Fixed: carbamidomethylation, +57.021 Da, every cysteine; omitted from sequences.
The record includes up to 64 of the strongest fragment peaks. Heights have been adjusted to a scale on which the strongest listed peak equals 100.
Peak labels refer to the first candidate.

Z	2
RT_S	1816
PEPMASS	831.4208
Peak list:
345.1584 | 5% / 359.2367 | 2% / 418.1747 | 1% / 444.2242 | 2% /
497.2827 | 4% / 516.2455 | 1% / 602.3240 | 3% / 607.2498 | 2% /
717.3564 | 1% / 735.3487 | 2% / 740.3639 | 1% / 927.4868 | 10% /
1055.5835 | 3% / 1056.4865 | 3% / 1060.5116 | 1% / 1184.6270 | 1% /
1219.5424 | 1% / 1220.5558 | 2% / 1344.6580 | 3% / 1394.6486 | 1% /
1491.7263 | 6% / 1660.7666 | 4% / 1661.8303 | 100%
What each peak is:
- 359.2367: y3
- 602.3240: y5
- 717.3564: y6
- 927.4868: y8
- 1055.5835: y9
- 1184.6270: y10
- 1344.6580: y11
- 1491.7263: y12
- 607.2498: b5
- 735.3487: b6
- 1060.5116: b9
- 1661.8303: precursor
- 418.1747: int CEK
Peptide candidates:
  AVFCEKPIDQDLAR | 99%
Modifications: only the fixed ones
Formula: C72H116N20O23S
Precursor mass error: +1.7 ppm
Share of listed intensity explained: 85%
Bond coverage: 8 of 13
Organism: Caulobacter vibrioides
Measured neutral mass: 1660.827 Da

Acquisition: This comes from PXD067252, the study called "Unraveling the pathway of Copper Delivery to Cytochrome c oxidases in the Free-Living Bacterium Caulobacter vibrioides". Sample origin: Caulobacter vibrioides NA1000. Sample conditions: strain: NA1000; material: whole cells. Enzyme used for proteolysis: trypsin. MS used: timsTOF Pro.